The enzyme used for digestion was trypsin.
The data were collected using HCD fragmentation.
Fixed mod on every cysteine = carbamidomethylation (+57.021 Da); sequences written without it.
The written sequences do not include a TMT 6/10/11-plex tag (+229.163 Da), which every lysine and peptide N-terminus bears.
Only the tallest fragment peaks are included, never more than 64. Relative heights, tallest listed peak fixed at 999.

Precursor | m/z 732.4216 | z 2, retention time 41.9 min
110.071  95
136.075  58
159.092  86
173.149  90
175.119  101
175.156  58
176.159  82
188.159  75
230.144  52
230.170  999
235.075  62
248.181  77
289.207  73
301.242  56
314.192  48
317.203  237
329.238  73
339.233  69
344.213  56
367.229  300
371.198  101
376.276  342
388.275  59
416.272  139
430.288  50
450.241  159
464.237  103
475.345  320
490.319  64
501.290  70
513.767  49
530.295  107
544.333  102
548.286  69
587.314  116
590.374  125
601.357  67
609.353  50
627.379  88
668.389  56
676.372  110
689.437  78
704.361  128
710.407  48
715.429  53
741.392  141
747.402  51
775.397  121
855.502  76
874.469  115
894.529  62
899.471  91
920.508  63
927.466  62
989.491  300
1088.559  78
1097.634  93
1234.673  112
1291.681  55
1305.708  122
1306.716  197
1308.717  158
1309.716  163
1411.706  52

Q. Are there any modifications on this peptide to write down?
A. No, there is none to report.

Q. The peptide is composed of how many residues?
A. Number of residues: 9.

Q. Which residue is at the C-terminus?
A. Lysine [K].

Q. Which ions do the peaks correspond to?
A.
376.276	y1 +K
475.345	y2 +V
590.374	y3 +D
689.437	y4 +V
920.508	y6 +CA
317.203	b1 +S
416.272	b2 +V
544.333	b3 +Q
704.361	b4 +C
775.397	b5 +A
874.469	b6 +V
989.491	b7 +D
1088.559	b8 +V
289.207	a1
388.275	a2
747.402	a5
230.170	tag ion

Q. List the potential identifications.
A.
* SVQCAVDVK [99%]

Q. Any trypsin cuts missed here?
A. None.

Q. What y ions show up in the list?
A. y1, y2, y3, y4 and y6.